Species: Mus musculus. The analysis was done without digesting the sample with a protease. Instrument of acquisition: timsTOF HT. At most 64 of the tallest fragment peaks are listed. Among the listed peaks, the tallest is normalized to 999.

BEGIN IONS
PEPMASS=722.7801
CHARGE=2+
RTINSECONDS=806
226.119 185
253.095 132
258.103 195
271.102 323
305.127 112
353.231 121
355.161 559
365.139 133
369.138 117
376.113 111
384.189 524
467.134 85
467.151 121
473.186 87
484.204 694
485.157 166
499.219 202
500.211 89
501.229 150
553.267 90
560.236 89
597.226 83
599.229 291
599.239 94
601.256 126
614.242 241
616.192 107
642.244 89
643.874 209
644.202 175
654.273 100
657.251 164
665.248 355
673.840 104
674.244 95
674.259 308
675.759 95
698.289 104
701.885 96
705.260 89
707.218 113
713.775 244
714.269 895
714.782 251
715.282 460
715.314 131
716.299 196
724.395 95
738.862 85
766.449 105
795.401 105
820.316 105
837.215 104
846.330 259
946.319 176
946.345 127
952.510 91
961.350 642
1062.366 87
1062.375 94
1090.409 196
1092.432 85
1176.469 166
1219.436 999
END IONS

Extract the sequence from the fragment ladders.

At charge 2+, a precursor m/z of 722.7801 gives a neutral mass of 1443.546 Da.

The y-ion series, read from the C-terminus, with a start of 19.018 (water plus a proton):
y2 271.102: +252.084 = a gap (could be D + H, in either order)
y3 384.189: +113.087 = L/I
y4 499.219: +115.030 = D
y5 614.242: +115.023 = D
y6 715.282: +101.040 = T
y7 846.330: +131.048 = M
y8 961.350: +115.020 = D
y9 1090.409: +129.059 = E
y10 1219.436: +129.027 = E
From the last y ion to the whole peptide (MH+): 225.12 = a gap (could be P + Q, in either order)

Series: b; read from: N-terminus; start: a proton (1.007):
b2 226.119: +225.112 = a gap (could be P + Q, in either order)
b3 355.161: +129.042 = E
b4 484.204: +129.043 = E
b5 599.229: +115.025 = D
b ion 946.345: +347.116 = a gap of unknown composition

Sequence with mass gaps: [225.112 Da]EEDMTDDL[252.084 Da]. I and L are not distinguished.

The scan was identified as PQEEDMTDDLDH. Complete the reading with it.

225.112 = PQ (calculated 225.111)
252.084 = DH (calculated 252.086)
The whole peptide comes to 1443.546 Da, against 1443.546 measured.

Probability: 99%
Fragment ions: b2 (226.12) | y2-18 (253.10) | y2 (271.10) | b3 (355.16) | y3 (384.19) | b4 (484.20) | y4 (499.22) | b5 (599.23) | y5 (614.24) | y11-18^2 (665.25) | y11^2 (674.26) | prec-18^2 (713.78) | prec-17^2 (714.27) | y6 (715.28) | y7 (846.33) | b8 (946.35) | y8 (961.35) | y9 (1090.41) | y10 (1219.44)